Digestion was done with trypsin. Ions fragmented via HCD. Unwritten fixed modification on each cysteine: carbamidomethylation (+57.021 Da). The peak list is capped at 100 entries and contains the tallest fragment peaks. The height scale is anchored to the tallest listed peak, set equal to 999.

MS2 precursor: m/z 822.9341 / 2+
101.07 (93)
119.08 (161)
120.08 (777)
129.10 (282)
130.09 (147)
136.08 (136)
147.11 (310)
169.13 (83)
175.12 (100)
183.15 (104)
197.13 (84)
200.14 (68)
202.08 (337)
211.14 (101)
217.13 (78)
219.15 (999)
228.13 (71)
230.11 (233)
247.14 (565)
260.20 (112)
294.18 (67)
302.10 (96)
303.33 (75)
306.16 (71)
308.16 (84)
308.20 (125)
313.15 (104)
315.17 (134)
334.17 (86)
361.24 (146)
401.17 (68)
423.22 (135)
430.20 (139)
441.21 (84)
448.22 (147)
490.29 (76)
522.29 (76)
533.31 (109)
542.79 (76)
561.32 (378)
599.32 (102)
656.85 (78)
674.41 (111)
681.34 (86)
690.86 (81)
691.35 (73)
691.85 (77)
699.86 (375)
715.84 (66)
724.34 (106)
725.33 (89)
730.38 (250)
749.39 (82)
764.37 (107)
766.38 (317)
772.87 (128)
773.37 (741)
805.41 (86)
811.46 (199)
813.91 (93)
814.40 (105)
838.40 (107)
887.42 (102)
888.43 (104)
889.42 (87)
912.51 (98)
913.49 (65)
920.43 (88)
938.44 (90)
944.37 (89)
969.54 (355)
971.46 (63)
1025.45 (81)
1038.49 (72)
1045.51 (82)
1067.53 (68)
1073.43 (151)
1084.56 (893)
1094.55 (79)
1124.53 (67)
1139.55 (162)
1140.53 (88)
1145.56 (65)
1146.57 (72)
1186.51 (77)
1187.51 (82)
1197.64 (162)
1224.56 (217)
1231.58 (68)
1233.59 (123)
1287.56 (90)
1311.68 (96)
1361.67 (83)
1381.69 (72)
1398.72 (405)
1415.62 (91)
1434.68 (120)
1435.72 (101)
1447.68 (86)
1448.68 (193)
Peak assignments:
147.11: y1 +K
260.20: y2 +L
361.24: y3 +T
490.29: y4 +E
561.32: y5 +A
674.41: y6 +I
811.46: y7 +H
912.51: y8 +T
969.54: y9 +G
1197.64: y11 +ID
599.32: y11^2
1311.68: y12 +N
1398.72: y13 +S
699.86: y13^2
749.39: y14^2 +V
247.14: b2 +FV
334.17: b3 +S
448.22: b4 +N
971.46: b9
1084.56: b10 +I
542.79: b10^2
129.10: y1-H2O
130.09: y1-NH3
1381.69: y13-NH3
690.86: y13-H2O^2
691.35: y13-NH3^2
430.20: b4-H2O
1067.53: b10-NH3
219.15: a2
200.14: int NI-CO
202.08: int SN
228.13: int NI
315.17: int SNI
120.08: Imm-F
691.85: y13-NH3^2 13C
Proposed peptides:
* FVSNIDGTHIAETLK - 0.99
Modified residues: none
Formula: C73H117N19O24
Intensity explained: 52%
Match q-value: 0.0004
Neutral mass: 1643.854 Da
Order not shown by the fragments: I5-D6